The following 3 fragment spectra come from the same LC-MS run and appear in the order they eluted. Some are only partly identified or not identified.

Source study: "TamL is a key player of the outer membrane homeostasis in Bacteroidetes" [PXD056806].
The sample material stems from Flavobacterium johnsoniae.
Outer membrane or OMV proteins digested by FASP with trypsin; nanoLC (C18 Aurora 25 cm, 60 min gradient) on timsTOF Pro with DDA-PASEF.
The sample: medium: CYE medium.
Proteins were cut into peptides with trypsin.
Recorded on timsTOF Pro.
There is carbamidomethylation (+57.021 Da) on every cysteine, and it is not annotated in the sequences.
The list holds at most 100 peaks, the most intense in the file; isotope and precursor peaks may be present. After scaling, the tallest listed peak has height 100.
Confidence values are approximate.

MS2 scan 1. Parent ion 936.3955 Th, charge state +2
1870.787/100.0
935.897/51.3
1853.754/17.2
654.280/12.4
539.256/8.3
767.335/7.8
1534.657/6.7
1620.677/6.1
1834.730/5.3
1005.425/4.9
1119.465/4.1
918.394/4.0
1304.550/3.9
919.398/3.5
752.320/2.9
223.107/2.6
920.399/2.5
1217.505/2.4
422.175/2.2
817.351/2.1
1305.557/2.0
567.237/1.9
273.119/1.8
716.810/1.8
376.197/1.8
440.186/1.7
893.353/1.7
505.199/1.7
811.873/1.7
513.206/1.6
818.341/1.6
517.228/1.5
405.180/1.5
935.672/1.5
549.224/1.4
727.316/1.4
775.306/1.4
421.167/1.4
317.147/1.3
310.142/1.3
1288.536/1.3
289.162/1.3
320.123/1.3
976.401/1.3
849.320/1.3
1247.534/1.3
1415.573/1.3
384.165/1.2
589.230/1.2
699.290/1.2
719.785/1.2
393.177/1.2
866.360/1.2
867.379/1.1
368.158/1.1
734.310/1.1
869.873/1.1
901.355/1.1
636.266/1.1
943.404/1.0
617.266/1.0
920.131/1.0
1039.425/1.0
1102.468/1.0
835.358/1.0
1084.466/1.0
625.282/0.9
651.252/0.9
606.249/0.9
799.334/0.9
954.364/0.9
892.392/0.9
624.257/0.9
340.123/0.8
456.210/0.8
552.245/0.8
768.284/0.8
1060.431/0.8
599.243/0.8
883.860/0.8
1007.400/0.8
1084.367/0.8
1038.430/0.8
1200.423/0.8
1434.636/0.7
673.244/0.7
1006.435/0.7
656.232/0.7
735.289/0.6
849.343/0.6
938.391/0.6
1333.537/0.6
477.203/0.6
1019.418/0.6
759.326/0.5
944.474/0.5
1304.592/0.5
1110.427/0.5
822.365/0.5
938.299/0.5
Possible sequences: no reliable match
Some peaks fit a peptide that may have been co-isolated: SYSTQGQNSTYDYSNR/2 at m/z 935.90, with 289.162 (y2) | 539.256 (y4) | 567.237 (b5) | 654.280 (y5) | 752.320 (b7) | 817.351 (y6) | 866.360 (b8) | 918.394 (y7) | 1005.425 (y8) | 1119.465 (y9) | 1217.505 (b11) | 1247.534 (y10) | 1304.550 (y11)

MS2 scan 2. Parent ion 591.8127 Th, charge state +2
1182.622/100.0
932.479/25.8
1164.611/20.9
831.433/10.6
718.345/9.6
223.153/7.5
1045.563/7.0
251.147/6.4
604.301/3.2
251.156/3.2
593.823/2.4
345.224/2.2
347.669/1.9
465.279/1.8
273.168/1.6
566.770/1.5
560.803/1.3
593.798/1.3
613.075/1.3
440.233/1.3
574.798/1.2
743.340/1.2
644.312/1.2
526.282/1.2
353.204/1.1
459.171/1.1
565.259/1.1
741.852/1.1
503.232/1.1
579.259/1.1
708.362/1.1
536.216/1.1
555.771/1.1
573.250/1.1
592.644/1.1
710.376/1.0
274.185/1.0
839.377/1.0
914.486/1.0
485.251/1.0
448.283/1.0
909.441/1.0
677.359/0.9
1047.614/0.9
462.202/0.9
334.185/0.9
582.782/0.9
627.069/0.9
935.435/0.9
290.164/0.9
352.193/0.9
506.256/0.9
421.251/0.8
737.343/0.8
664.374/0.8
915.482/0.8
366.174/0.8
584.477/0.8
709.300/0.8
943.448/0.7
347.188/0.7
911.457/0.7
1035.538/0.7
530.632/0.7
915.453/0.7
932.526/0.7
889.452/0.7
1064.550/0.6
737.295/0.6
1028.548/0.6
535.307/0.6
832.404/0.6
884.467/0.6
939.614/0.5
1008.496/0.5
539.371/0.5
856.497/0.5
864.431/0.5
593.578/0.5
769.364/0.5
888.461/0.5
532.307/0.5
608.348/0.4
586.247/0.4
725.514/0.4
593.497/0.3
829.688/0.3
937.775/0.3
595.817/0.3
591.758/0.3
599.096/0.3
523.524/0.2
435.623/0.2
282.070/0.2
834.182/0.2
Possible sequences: unknown

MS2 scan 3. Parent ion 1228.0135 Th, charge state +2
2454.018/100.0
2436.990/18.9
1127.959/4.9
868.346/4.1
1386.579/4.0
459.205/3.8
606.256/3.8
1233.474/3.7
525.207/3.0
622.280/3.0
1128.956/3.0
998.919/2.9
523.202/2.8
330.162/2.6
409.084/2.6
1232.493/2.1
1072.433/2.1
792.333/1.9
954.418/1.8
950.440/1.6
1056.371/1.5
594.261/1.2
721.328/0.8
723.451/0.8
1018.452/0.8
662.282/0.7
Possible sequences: unassigned